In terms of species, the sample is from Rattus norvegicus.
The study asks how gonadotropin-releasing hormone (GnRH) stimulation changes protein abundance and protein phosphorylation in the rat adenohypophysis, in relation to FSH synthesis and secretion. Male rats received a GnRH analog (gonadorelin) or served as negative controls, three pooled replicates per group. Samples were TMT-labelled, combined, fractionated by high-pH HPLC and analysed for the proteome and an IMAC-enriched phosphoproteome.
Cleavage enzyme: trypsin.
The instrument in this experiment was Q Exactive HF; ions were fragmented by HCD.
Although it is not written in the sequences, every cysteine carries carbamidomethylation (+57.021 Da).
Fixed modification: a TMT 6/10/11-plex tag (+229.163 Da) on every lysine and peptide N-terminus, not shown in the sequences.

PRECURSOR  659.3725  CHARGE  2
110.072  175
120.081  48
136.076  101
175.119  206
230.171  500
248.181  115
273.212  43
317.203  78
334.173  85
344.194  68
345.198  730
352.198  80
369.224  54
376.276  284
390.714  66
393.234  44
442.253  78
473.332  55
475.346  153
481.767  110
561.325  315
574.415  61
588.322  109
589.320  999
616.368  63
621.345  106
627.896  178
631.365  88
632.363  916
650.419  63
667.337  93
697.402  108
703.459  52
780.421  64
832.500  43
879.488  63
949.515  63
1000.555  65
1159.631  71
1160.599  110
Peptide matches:
1. YLDITNPPR (uncertain, 55%)
Neutral mass: 1316.730 Da
Peak identities:
m/z 175.119: y1
m/z 369.224: y3
m/z 697.402: y6
m/z 393.234: b1
m/z 621.345: b3
m/z 949.515: b6
m/z 352.198: y3-17
m/z 136.076: imm Y
m/z 230.171: tag ion